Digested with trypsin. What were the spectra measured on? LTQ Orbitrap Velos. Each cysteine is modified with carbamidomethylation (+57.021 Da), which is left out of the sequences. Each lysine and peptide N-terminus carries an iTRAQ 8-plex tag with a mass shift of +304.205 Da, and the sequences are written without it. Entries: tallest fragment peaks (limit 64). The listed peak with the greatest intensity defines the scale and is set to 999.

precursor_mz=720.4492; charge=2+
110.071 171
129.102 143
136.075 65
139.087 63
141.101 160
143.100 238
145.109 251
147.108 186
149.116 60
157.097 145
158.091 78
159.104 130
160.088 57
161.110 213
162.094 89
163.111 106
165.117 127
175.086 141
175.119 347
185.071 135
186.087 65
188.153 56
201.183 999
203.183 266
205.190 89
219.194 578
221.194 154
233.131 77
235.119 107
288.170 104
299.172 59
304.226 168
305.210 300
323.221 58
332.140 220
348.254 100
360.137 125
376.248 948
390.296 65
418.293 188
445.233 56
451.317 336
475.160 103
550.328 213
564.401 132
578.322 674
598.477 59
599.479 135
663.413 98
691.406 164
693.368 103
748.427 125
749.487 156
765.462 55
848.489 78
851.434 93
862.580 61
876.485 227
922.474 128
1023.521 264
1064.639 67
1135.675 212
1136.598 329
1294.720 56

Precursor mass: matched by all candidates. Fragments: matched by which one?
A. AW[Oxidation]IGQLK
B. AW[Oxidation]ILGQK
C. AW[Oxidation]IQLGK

It's A: AW[Oxidation]IGQLK. How many b and y ions does each candidate match? 9 for A, 7 for B and 7 for C.

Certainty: 90%
Peak identities:
  451.317 y1
  564.401 y2
  749.487 y4
  1064.639 y6
  376.248 b1
  578.322 b2
  691.406 b3
  748.427 b4
  876.485 b5
  348.254 a1
  550.328 a2
  663.413 a3
  848.489 a5
  299.172 int. IGQ
  305.210 whole tag